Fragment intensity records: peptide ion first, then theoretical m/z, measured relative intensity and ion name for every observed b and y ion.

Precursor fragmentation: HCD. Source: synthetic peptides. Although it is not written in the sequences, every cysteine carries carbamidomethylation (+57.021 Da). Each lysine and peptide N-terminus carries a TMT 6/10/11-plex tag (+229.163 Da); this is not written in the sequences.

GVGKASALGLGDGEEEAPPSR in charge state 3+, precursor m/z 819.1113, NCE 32
175.119 | 43 "y(1)+"
228.632 | 2 "y(4)++"
262.151 | 4 "y(2)+"
287.192 | 26 "b(1)+"
359.204 | 14 "y(3)+"
386.260 | 21 "b(2)+"
400.773 | 16 "b(4)++"
436.292 | 20 "b(5)++"
443.282 | 9 "b(3)+"
456.257 | 100 "y(4)+"
479.808 | 58 "b(6)++"
515.326 | 79 "b(7)++"
527.294 | 90 "y(5)+"
571.869 | 56 "b(8)++"
600.379 | 89 "b(9)++"
656.336 | 28 "y(6)+"
656.921 | 32 "b(10)++"
685.432 | 15 "b(11)++"
742.945 | 68 "b(12)++"
771.456 | 15 "b(13)++"
785.379 | 29 "y(7)+"
800.539 | 6 "b(4)+"
835.978 | 25 "b(14)++"
871.577 | 7 "b(5)+"
900.499 | 23 "b(15)++"
914.421 | 5 "y(8)+"
958.609 | 10 "b(6)+"
965.020 | 23 "b(16)++"
971.443 | 99 "y(9)+"
1000.539 | 12 "b(17)++"
1007.026 | 2 "y(18)++"
1029.646 | 9 "b(7)+"
1035.537 | 5 "y(19)++"
1085.071 | 2 "y(20)++"
1086.470 | 13 "y(10)+"
1141.107 | 8 "b(20)++"
1143.491 | 33 "y(11)+"
1199.751 | 6 "b(9)+"
1256.575 | 8 "y(12)+"
1313.597 | 30 "y(13)+"
1426.681 | 11 "y(14)+"
1484.884 | 2 "b(12)+"
1497.718 | 6 "y(15)+"
1584.750 | 8 "y(16)+"
1655.787 | 6 "y(17)+"

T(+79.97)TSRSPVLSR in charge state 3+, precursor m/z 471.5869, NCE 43
175.119 | 100 "y(1)+"
262.151 | 23 "y(2)+"
286.182 | 17 "y(5)++"
329.698 | 8 "y(6)++"
375.235 | 62 "y(3)+"
378.186 | 4 "b(4)++"
407.748 | 5 "y(7)++"
411.184 | 6 "b(1)+"
451.264 | 13 "y(8)++"
474.303 | 37 "y(4)+"
501.788 | 9 "y(9)++"
519.763 | 3 "b(7)++"
571.356 | 83 "y(5)+"
658.388 | 59 "y(6)+"

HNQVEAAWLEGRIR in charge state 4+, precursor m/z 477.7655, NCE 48
175.119 | 40 "y(1)+"
184.118 | 28 "b(1)++"
241.140 | 79 "b(2)++"
251.166 | 19 "y(4)++"
288.203 | 13 "y(2)+"
305.169 | 32 "b(3)++"
315.688 | 3 "y(5)++"
354.703 | 3 "b(4)++"
367.229 | 100 "b(1)+"
372.230 | 9 "y(6)++"
419.224 | 2 "b(5)++"
465.269 | 9 "y(7)++"
481.272 | 41 "b(2)+"
500.788 | 7 "y(8)++"
501.326 | 7 "y(4)+"
536.307 | 6 "y(9)++"
600.828 | 3 "y(10)++"
609.331 | 10 "b(3)+"
630.368 | 6 "y(5)+"
708.399 | 2 "b(4)+"
743.452 | 5 "y(6)+"
929.532 | 1 "y(7)+"

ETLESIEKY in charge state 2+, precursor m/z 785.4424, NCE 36
182.081 | 9 "y(1)+"
359.213 | 90 "b(1)+"
460.260 | 77 "b(2)+"
539.339 | 69 "y(2)+"
573.345 | 52 "b(3)+"
668.382 | 55 "y(3)+"
694.906 | 48 "b(8)++"
702.387 | 100 "b(4)+"
781.466 | 22 "y(4)+"
789.419 | 88 "b(5)+"
868.498 | 70 "y(5)+"
902.503 | 50 "b(6)+"
997.540 | 40 "y(6)+"
1031.546 | 70 "b(7)+"
1110.624 | 24 "y(7)+"
1211.672 | 42 "y(8)+"

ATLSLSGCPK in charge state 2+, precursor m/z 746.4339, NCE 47
301.207 | 96 "b(1)+"
376.276 | 33 "y(1)+"
402.255 | 100 "b(2)+"
473.328 | 99 "y(2)+"
515.339 | 46 "b(3)+"
602.371 | 56 "b(4)+"
633.359 | 7 "y(3)+"
690.381 | 8 "y(4)+"
715.455 | 11 "b(5)+"
777.413 | 10 "y(5)+"
802.487 | 8 "b(6)+"
859.509 | 4 "b(7)+"
890.497 | 2 "y(6)+"
977.529 | 3 "y(7)+"

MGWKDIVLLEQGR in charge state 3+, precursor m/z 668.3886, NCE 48
175.119 | 41 "y(1)+"
232.140 | 13 "y(2)+"
360.199 | 40 "y(3)+"
361.211 | 23 "b(1)+"
418.232 | 18 "b(2)+"
481.288 | 6 "b(4)++"
489.242 | 9 "y(4)+"
538.802 | 100 "b(5)++"
595.344 | 26 "b(6)++"
602.326 | 8 "y(5)+"
604.311 | 6 "b(3)+"
644.878 | 17 "b(7)++"
700.427 | 1 "y(10)++"
701.420 | 4 "b(8)++"
715.410 | 9 "y(6)+"
814.478 | 7 "y(7)+"
822.483 | 1 "b(10)++"
927.562 | 16 "y(8)+"
1042.589 | 5 "y(9)+"
1076.596 | 2 "b(5)+"

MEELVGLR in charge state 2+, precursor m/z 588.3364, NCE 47
175.119 | 85 "y(1)+"
288.203 | 5 "y(2)+"
345.224 | 13 "y(3)+"
361.211 | 21 "b(1)+"
444.293 | 9 "y(4)+"
490.253 | 38 "b(2)+"
557.377 | 21 "y(5)+"
619.296 | 100 "b(3)+"
686.420 | 13 "y(6)+"
732.380 | 48 "b(4)+"
815.462 | 7 "y(7)+"
831.448 | 9 "b(5)+"
888.470 | 10 "b(6)+"